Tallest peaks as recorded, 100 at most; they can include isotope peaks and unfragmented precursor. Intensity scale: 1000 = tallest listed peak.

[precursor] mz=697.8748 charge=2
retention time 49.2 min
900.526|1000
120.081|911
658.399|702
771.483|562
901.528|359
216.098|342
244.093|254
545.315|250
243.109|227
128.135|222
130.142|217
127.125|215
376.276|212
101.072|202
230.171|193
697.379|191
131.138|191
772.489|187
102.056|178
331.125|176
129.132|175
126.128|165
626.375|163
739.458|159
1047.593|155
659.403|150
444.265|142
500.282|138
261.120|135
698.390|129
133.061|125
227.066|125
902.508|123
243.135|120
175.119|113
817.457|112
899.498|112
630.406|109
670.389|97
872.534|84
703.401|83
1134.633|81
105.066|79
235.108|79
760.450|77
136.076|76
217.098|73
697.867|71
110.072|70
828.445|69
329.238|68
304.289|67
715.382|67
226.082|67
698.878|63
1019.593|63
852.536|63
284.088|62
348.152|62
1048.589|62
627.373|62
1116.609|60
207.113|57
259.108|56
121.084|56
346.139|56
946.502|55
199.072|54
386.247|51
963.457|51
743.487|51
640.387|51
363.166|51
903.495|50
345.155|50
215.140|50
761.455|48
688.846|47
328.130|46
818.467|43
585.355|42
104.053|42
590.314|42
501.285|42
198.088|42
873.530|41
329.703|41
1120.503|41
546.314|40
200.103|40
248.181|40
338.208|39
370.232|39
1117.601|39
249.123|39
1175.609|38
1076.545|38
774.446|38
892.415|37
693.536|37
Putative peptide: (+229.16)-VDTILEFSQN [0.99]
Mods: a TMT 6/10/11-plex tag on the N-terminus; Calculated monoisotopic mass: 1393.7292 Da; Precursor error: +4.2 ppm; Matched intensity: 69%; Bonds covered: 9 of 9; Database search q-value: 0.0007; Protein's organism: Rattus norvegicus; Measured neutral mass: 1393.735 Da; Peptide ends: one end was not made by the enzyme; Stretches of unproven order: none
Assignments:
101.072 → immonium Q
102.056 → immonium E
120.081 → immonium F
121.084 → immonium F M+1
126.128 → reporter ion
127.125 → reporter ion
128.135 → reporter ion
129.132 → reporter ion
130.142 → reporter ion
131.138 → reporter ion
133.061 → y1
198.088 → internal-SQ-H2O
207.113 → internal-FS-CO
215.140 → internal-TI
216.098 → internal-SQ
217.098 → internal-FS-H2O
230.171 → cleaved tag
235.108 → internal-FS
243.109 → y2-H2O
243.135 → internal-LE
244.093 → y2-NH3
261.120 → y2
329.238 → b1
331.125 → y3-NH3
345.155 → internal-FSQ-H2O
348.152 → y3
363.166 → internal-FSQ
444.265 → b2
545.315 → b3
546.314 → b3 M+1
630.406 → a4
640.387 → b4-H2O
658.399 → b4
659.403 → b4 M+1
743.487 → a5
771.483 → b5
772.489 → b5 M+1
872.534 → a6
873.530 → a6 M+1
900.526 → b6
901.528 → b6 M+1
1019.593 → a7
1047.593 → b7
1048.589 → b7 M+1
1116.609 → b8-H2O
1134.633 → b8

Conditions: This one is from Rattus norvegicus. Sample conditions: material: adenohypophysis; multiplexed conditions: negative control and GnRH (gonadorelin) treated. Enzyme used for proteolysis: trypsin. Acquisition: HCD on Q Exactive HF.